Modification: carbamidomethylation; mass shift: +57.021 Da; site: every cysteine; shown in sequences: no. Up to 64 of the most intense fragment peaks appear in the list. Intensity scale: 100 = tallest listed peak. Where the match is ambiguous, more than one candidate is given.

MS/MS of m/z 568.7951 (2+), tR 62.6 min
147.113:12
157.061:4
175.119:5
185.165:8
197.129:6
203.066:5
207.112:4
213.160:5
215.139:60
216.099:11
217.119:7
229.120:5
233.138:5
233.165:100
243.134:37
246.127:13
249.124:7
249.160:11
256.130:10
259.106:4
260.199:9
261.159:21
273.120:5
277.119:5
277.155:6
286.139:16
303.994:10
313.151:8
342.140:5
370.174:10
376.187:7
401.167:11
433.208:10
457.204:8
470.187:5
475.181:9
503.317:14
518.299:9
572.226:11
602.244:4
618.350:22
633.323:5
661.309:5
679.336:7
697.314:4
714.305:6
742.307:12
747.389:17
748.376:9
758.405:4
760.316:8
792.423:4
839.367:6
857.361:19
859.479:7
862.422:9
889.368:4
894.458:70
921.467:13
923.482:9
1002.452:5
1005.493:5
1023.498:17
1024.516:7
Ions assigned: 147.11 y1+, 260.20 y2+, 503.32 y5+, 618.35 y6+, 747.39 y7+, 894.46 y8+, 1023.50 y9+, 243.13 b2+, 1005.49 y9-H2O+, 760.32 b7-H2O+, 215.14 a2+
Assignment: LEFEDGSVLK, 0.99
Mods: none | Molecular formula: C51H81N11O18 | Mass error: -0.4 ppm | Cleavages seen: 7 of 9 | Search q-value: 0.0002 | Neutral mass: 1135.576 Da | Order not shown by the fragments: G6-V8

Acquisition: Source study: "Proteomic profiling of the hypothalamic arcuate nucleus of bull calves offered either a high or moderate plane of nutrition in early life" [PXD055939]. The sample is from Bos taurus. Conditions of this sample: material: hypothalamic arcuate nucleus. Proteolytic enzyme: trypsin. How were the spectra acquired? On Q Exactive HF, using HCD.